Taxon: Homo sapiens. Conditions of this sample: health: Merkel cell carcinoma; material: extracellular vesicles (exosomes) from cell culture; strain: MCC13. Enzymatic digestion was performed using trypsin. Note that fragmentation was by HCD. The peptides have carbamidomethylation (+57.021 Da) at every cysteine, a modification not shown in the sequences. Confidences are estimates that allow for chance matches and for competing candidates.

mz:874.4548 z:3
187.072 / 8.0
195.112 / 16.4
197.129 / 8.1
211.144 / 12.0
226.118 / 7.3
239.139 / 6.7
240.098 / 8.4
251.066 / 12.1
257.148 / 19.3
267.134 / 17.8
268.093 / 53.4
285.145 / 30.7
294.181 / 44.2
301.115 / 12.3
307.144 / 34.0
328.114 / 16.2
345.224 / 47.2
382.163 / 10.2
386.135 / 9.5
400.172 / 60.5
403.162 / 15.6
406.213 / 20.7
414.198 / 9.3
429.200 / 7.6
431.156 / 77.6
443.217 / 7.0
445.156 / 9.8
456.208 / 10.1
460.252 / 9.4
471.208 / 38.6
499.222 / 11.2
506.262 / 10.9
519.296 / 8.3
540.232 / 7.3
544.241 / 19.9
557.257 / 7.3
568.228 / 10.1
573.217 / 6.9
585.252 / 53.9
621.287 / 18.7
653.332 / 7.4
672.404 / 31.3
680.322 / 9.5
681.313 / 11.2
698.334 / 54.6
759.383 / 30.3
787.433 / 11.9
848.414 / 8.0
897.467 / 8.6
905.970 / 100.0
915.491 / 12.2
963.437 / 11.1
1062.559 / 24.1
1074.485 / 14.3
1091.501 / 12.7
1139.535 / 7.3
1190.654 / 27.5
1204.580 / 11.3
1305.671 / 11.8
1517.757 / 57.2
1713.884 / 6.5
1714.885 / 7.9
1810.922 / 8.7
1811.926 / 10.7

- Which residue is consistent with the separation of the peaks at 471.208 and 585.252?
  The spacing comes out at 114.044. That corresponds to asparagine (N), residue mass 114.043.

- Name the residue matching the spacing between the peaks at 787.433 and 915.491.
  For a gap of 128.058, the match is glutamine (Q), with residue mass 128.059.

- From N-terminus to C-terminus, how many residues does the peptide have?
  Number of residues: 23.

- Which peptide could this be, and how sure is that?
  [Acetyl]-IEDANLIPPVPDDKFQDLVDAVR
Match confidence: 0.99

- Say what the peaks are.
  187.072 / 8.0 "internal-DA"
195.112 / 16.4 "internal-PP"
197.129 / 8.1 "internal-PV"
211.144 / 12.0 "internal-IP"
226.118 / 7.3 "?"
239.139 / 6.7 "?"
240.098 / 8.4 "?"
251.066 / 12.1 "?"
257.148 / 19.3 "a2"
267.134 / 17.8 "b2-H2O"
268.093 / 53.4 "?"
285.145 / 30.7 "b2"
294.181 / 44.2 "internal-PPV"
301.115 / 12.3 "internal-DAN"
307.144 / 34.0 "?"
328.114 / 16.2 "internal-PDD"
345.224 / 47.2 "y3"
382.163 / 10.2 "b3-H2O"
386.135 / 9.5 "?"
400.172 / 60.5 "b3"
403.162 / 15.6 "?"
406.213 / 20.7 "?"
414.198 / 9.3 "internal-DANL"
429.200 / 7.6 "?"
431.156 / 77.6 "?"
443.217 / 7.0 "a4"
445.156 / 9.8 "?"
456.208 / 10.1 "internal-PDDK"
460.252 / 9.4 "y4"
471.208 / 38.6 "b4"
499.222 / 11.2 "?"
506.262 / 10.9 "internal-PPVPD"
519.296 / 8.3 "?"
540.232 / 7.3 "?"
544.241 / 19.9 "?"
557.257 / 7.3 "a5"
568.228 / 10.1 "b5-NH3"
573.217 / 6.9 "?"
585.252 / 53.9 "b5"
621.287 / 18.7 "internal-PPVPDD"
653.332 / 7.4 "?"
672.404 / 31.3 "y6"
680.322 / 9.5 "b6-H2O"
681.313 / 11.2 "b6-NH3"
698.334 / 54.6 "b6"
759.383 / 30.3 "y13++"
787.433 / 11.9 "y7"
848.414 / 8.0 "?"
897.467 / 8.6 "?"
905.970 / 100.0 "y16++"
915.491 / 12.2 "y8"
963.437 / 11.1 "?"
1062.559 / 24.1 "y9"
1074.485 / 14.3 "?"
1091.501 / 12.7 "?"
1139.535 / 7.3 "?"
1190.654 / 27.5 "y10"
1204.580 / 11.3 "?"
1305.671 / 11.8 "y11"
1517.757 / 57.2 "y13"
1713.884 / 6.5 "y15"
1714.885 / 7.9 "y15 13C"
1810.922 / 8.7 "y16"
1811.926 / 10.7 "y16 13C"